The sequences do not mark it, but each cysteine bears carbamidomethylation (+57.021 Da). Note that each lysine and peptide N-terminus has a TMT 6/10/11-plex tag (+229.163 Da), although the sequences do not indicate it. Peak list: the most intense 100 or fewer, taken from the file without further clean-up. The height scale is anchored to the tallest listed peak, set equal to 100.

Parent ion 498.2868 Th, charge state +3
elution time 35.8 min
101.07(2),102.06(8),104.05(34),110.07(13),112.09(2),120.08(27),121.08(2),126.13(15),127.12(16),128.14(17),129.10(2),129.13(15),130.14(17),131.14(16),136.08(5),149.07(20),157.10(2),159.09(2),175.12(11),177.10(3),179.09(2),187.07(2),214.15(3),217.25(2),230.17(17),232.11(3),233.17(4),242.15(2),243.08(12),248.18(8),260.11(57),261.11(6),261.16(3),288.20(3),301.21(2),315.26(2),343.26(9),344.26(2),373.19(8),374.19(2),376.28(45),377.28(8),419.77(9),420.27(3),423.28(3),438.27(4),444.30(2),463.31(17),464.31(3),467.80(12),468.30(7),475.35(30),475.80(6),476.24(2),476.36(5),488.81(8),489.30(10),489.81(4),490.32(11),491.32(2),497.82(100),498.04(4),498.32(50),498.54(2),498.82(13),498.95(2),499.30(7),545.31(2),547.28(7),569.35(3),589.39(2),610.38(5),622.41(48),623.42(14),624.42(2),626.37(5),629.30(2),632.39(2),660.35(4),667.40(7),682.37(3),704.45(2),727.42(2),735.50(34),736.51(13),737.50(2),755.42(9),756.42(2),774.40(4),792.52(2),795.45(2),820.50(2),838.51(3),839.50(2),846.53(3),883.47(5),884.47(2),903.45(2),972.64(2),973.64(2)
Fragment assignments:
ion	m/z
imm E	102.06
imm F	120.08
imm F isotope	121.08
tag reporter	126.13
tag reporter	127.12
tag reporter	128.14
tag reporter	129.13
tag reporter	130.14
tag reporter	131.14
whole tag	230.17
a1	315.26
b1	343.26
b1 isotope	344.26
y1	376.28
y1 isotope	377.28
y2	463.31
y2 isotope	464.31
b3	569.35
y3	610.38
b4	626.37
y4	667.40
a5	727.42
b5	755.42
b5 isotope	756.42
b7	883.47
b7 isotope	884.47
Sequence: IPEGEAGFSK
Certainty: 99%
Mods: only the fixed ones
Elemental formula: C62[13C]8H111N13[15N]2O20
Theoretical neutral mass: 1491.8339 Da
Bond coverage: 8 of 9
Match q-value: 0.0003
Source protein: Endosome-lysosome associated apoptosis and autophagy regulator 1 (Elapor1, F1MAB2)
Species: Rattus norvegicus
Precursor neutral mass: 1491.839 Da

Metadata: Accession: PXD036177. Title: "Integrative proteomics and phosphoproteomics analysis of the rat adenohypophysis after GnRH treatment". Species: Rattus norvegicus. Experimental condition: material: adenohypophysis; multiplexed conditions: negative control and GnRH (gonadorelin) treated. The proteins underwent trypsin digestion. Peptides were fragmented with HCD and the spectra were recorded on Q Exactive HF.